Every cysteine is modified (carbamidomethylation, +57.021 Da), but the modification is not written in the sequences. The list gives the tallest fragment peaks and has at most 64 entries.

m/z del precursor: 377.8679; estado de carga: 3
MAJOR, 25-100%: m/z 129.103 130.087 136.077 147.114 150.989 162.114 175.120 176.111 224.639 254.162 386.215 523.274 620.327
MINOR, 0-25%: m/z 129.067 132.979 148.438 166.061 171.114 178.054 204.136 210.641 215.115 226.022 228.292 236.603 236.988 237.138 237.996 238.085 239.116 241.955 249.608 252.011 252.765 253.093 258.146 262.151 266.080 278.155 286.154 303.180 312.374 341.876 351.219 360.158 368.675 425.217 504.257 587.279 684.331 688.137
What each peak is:
* 175.120 = y1 +R
* 303.180 = y2 +Q
* 587.279 = y4 +HM[+15.9949]
* 684.331 = y5 +P
* 254.162 = b2 +RP
* 351.219 = b3 +P
* 176.111 = b3^2
* 224.639 = b4^2 +P
* 286.154 = y2-17
* 386.215 = y3-64
* 523.274 = y4-64
* 620.327 = y5-64
* 237.138 = b2-17
Best hit: RPPPPHM[+15.9949]QR
ID confidence: 98%
Theoretical neutral mass: 1130.5767 Da
Error: +4.5 ppm
Bond coverage: 6 of 8
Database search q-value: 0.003
Protein match: Nuclear pore complex protein Nup154 (A0A8R2LXZ4)
Position in protein: 1119-1127
Species: Bombyx mori
Observed mass: 1130.582 Da
Stretches of unproven order: R1-P2, H6-M7

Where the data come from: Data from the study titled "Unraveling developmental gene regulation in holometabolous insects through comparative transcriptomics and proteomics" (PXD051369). The sample comes from Bombyx mori. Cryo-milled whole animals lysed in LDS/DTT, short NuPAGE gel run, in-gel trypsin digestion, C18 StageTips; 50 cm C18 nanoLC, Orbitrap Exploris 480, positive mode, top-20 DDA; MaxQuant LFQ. Enzymatic digestion was performed using trypsin. MS2 spectra: HCD, acquired on Orbitrap Exploris 480.